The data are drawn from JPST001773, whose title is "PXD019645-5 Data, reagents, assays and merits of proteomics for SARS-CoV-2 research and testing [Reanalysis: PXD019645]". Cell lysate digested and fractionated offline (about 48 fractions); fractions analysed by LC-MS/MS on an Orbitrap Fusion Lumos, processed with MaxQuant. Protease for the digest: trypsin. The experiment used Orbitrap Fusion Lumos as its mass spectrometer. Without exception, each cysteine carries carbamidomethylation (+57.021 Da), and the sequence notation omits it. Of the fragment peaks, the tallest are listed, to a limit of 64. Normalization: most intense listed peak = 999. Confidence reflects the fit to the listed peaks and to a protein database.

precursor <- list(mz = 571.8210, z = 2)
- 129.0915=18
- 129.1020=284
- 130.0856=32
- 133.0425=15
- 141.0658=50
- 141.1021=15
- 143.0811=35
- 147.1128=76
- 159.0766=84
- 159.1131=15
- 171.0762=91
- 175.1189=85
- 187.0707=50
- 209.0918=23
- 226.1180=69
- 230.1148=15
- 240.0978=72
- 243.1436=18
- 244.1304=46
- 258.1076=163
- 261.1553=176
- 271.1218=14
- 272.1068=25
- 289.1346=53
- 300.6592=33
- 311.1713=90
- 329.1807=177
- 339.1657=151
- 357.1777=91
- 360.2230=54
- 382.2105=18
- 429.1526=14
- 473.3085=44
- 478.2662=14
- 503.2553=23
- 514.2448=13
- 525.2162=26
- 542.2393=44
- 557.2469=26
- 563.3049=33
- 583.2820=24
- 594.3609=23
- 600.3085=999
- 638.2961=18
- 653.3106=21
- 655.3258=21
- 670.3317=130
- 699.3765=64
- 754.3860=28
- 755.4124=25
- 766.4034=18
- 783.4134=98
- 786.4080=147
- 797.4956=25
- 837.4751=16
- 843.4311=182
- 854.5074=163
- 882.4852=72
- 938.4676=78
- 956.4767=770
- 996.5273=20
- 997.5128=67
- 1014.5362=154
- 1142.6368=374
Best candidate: KCGPNILVNK, very strong
Modified residues: only the fixed ones
Calculated mass: 1141.6278 Da
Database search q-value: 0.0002
Measured neutral mass: 1141.627 Da
Interpreted peaks: 129.1020 -> y1-H2O; 130.0856 -> y1-NH3; 133.0425 -> immonium C(cam); 147.1128 -> y1; 243.1436 -> y2-H2O; 244.1304 -> y2-NH3; 261.1553 -> y2; 271.1218 -> b2-H2O; 272.1068 -> b2-NH3; 289.1346 -> b2; 360.2230 -> y3; 382.2105 -> GPNI internal; 429.1526 -> CGPN internal; 473.3085 -> y4; 557.2469 -> b5; 563.3049 -> prec-NH3++; 653.3106 -> b6-NH3; 670.3317 -> b6; 783.4134 -> b7; 837.4751 -> y8-NH3; 854.5074 -> y8; 882.4852 -> b8; 996.5273 -> b9; 997.5128 -> y9-NH3; 1014.5362 -> y9; 1142.6368 -> prec